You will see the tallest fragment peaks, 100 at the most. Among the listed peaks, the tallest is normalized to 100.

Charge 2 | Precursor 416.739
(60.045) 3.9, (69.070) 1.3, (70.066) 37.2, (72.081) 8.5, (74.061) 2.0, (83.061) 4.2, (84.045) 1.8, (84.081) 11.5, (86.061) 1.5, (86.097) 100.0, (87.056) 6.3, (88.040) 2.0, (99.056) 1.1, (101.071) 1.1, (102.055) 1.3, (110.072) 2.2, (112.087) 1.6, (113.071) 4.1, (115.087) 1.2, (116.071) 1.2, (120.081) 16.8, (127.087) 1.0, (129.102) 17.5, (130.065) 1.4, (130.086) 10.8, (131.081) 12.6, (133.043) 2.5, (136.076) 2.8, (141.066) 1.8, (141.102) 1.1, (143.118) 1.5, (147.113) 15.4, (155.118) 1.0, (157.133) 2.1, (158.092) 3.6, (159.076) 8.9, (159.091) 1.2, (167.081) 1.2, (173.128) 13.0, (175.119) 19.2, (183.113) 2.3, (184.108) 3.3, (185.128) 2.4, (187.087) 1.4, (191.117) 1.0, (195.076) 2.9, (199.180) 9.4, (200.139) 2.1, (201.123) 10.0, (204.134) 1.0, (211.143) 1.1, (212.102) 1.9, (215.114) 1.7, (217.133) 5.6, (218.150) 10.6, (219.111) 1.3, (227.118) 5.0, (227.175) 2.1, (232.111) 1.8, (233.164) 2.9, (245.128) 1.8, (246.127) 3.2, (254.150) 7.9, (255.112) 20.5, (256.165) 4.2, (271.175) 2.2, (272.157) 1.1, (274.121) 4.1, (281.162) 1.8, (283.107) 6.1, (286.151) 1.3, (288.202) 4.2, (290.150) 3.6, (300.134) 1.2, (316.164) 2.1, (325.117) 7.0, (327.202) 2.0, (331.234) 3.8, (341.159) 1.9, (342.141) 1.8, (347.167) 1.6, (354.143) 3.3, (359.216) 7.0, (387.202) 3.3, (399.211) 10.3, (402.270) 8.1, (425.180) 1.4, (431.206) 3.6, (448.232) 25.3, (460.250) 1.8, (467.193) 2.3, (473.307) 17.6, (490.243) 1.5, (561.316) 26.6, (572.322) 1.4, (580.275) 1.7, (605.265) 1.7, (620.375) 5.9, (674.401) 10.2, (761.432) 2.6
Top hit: ASLIC(cam)LR
Assignment confidence: 99%
Chemical formula: C35H65N11O10S
Monoisotopic mass: 831.4637 Da
Share of listed intensity explained: 39%
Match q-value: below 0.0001
Protein: CCT-theta (PTTT1_LOCUS34590, A0A8J9S9C1)
Organism: Phaeodactylum tricornutum
Marked peaks: 60.045 immonium S; 86.097 immonium L/I; 112.087 immonium R-NH3; 131.081 a(2); 133.043 immonium C(cam); 141.066 b(2)-H2O; 158.092 y(1)-NH3; 159.076 b(2); 175.119 y(1); 254.150 b(3)-H2O; 271.175 y(2)-NH3; 272.157 b(3); 281.162 y(4) 2+; 288.202 y(2); 387.202 int. LIC(cam); 431.206 y(3)-NH3; 448.232 y(3); 561.316 y(4); 674.401 y(5); 761.432 y(6)

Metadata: Organism of origin: Phaeodactylum tricornutum. Sample conditions: material: cells. The proteins underwent trypsin digestion. Run on Q Exactive Plus.